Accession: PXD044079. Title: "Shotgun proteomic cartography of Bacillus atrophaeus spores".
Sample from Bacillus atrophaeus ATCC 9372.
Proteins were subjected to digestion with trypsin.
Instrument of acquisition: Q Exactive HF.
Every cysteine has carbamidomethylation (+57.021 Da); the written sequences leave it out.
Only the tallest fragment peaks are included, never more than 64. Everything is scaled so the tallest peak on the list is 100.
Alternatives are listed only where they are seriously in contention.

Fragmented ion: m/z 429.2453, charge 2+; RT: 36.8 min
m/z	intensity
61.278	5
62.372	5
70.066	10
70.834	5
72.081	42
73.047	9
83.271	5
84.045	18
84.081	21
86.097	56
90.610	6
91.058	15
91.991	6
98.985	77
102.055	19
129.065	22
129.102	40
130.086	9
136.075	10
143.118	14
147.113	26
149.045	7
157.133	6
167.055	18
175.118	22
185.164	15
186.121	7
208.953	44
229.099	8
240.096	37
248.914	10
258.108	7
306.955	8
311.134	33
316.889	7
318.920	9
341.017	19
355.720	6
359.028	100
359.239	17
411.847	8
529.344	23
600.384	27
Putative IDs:
- EQAVAALR | 95%
Modified residues: none
Explained intensity: 35%
Cleavages seen: 4 of 7
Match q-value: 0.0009
Taxon: Bacillus atrophaeus
Measured neutral mass: 856.476 Da
Residues whose order the peaks leave open: E1-Q2, V4-A5, A6-L7
Assignments: y1 = 175.118 | y3 = 359.239 | y5 = 529.344 | y6 = 600.384 | b2 = 258.108 | b2-18 = 240.096 | b3-18 = 311.134 | a1 = 102.055 | immonium V = 72.081 | immonium E-18 = 84.045 | immonium L/I = 86.097